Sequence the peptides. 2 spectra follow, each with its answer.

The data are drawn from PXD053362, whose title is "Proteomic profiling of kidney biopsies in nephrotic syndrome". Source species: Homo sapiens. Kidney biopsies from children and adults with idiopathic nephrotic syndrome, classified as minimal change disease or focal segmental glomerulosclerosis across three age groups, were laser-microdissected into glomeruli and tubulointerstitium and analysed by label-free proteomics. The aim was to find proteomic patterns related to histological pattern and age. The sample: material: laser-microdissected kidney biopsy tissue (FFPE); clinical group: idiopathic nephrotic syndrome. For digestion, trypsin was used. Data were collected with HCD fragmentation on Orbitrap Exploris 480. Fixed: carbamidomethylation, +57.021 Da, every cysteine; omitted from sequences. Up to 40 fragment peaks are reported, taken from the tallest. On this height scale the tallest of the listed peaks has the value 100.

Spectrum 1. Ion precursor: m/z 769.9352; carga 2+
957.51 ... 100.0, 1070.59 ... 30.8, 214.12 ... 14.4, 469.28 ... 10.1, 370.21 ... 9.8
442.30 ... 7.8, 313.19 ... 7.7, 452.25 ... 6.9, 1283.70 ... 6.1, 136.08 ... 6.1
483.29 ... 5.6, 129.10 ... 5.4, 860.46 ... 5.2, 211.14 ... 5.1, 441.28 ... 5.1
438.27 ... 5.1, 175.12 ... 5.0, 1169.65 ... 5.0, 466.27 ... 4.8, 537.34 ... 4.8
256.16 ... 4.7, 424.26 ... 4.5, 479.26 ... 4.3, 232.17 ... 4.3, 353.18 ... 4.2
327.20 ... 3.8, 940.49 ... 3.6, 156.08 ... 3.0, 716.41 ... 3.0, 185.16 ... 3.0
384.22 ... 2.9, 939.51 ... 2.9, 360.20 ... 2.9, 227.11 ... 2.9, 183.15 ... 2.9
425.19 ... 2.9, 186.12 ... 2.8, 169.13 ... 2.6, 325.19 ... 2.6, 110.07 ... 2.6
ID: GVVNVLPGSGSLVGQR, probability 99%
Fragment assignments:
129.10,a2
175.12,y1
183.15,internal LP-CO
186.12,internal VN-CO
211.14,internal LP
214.12,internal VN
256.16,b3
313.19,internal VVN
327.20,internal NVL
353.18,b4-NH3
360.20,y3
370.21,b4
424.26,internal NVLP
441.28,a5
452.25,b5-NH3
469.28,b5
479.26,y10++
716.41,y7
860.46,y9
939.51,y10-H2O
940.49,y10-NH3
957.51,y10
1070.59,y11
1169.65,y12
1283.70,y13

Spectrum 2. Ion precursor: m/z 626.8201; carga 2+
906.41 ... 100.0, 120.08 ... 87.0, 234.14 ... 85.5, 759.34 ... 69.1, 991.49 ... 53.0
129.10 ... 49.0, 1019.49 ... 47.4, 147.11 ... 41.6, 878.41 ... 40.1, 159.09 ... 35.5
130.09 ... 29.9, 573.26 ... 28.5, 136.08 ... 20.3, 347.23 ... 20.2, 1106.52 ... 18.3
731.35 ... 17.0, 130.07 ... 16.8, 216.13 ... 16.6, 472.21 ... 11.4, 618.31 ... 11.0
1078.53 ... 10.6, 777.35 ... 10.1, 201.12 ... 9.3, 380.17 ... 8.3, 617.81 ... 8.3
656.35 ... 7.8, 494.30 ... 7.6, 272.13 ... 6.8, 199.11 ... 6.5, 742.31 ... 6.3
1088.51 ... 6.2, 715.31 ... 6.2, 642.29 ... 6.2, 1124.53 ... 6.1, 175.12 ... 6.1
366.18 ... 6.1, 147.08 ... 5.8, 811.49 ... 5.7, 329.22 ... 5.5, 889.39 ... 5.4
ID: RDAETWFLSK, probability 99%
Fragment assignments:
120.08,immonium F
129.10,y1-H2O
130.09,y1-NH3
147.11,y1
159.09,immonium W
201.12,internal LS
216.13,y2-H2O
234.14,y2
272.13,b2
329.22,y3-H2O
347.23,y3
380.17,b6++
472.21,b4
494.30,y4
573.26,b5
617.81,precursor-H2O++
618.31,precursor-NH3++
731.35,a6
742.31,b6-NH3
759.34,b6
878.41,a7
889.39,b7-NH3
906.41,b7
991.49,a8
1019.49,b8
1078.53,a9
1088.51,b9-H2O
1106.52,b9